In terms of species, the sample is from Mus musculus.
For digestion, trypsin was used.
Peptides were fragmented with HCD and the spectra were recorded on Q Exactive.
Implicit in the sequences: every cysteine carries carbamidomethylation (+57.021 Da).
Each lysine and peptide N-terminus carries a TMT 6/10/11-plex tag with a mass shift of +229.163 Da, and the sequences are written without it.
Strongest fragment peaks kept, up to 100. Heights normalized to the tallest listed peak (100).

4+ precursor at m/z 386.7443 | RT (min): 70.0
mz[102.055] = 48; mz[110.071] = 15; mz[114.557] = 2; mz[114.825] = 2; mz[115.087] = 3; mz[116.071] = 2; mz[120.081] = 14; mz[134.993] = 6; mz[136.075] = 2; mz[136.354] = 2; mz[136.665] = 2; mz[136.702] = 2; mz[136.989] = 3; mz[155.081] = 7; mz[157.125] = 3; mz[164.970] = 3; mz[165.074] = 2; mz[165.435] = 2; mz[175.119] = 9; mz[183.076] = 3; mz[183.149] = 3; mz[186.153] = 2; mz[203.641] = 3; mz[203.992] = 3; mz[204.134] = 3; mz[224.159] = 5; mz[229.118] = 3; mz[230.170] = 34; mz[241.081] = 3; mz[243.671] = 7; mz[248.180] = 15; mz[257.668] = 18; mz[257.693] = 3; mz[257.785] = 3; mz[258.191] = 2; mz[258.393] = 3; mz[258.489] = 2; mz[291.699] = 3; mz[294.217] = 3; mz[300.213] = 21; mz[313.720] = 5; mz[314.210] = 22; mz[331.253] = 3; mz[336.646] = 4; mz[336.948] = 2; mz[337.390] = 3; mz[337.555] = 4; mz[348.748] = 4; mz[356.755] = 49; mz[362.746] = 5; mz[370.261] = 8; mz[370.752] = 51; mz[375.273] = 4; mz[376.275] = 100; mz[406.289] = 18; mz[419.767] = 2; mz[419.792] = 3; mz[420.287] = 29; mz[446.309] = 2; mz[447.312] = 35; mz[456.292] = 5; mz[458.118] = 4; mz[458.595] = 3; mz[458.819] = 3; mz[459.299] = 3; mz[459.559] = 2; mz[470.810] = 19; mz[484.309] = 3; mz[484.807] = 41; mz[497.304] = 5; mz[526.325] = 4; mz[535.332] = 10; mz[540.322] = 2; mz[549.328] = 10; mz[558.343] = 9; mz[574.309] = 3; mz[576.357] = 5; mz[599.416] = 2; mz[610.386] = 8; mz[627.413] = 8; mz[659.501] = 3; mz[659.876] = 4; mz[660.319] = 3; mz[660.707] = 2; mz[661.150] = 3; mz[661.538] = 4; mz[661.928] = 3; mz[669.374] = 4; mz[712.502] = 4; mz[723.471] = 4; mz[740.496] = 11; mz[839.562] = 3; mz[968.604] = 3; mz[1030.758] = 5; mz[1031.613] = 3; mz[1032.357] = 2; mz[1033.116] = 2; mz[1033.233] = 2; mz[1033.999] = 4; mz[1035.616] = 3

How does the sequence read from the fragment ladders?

From precursor m/z 386.7443 and charge 4+, the neutral mass comes to 1542.948 Da.

y ladder (C-terminus first), start = water + proton (19.018):
y1 376.275: +357.257 = K(+229.16)
y2 447.312: +71.037 = A
y3 576.357: +129.045 = E
Whole peptide (MH+) minus the last y ion: 967.60 = a stretch that the mass alone does not identify

b series from the N-terminal end, starting value H+ (1.007):
b? 627.413: +626.406 = a stretch that the mass alone does not identify
b? 740.496: +113.083 = L/I
b? 839.562: +99.066 = V
b? 968.604: +129.042 = E
From the last b ion up to MH+ less water: 557.34 = a stretch that the mass alone does not identify

Reading, N- to C-terminus: {626.406}LVEEAK (unresolved stretches are given as masses). Read L as L or I.

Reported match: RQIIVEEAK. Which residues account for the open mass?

626.406 Da is [+229.1629]-RQI, whose residues add up to 626.407.
Total: 1542.950 Da calculated, 1542.948 Da from the precursor.

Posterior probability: 0.99
What each peak is:
- imm E, 102.055
- y2^2, 224.159
- internal VE, 229.118
- intact tag, 230.170
- b2^2, 257.668
- b3^2, 314.210
- b4^2, 370.752
- y1, 376.275
- b5^2, 420.287
- y2, 447.312
- b6^2, 484.807
- b2-17, 497.304
- b7-18^2, 540.322
- b7^2, 549.328
- y3-18, 558.343
- y3, 576.357
- a3, 599.416
- b3-17, 610.386
- b3, 627.413
- a4, 712.502
- b4-17, 723.471
- b4, 740.496
- b5, 839.562
- b6, 968.604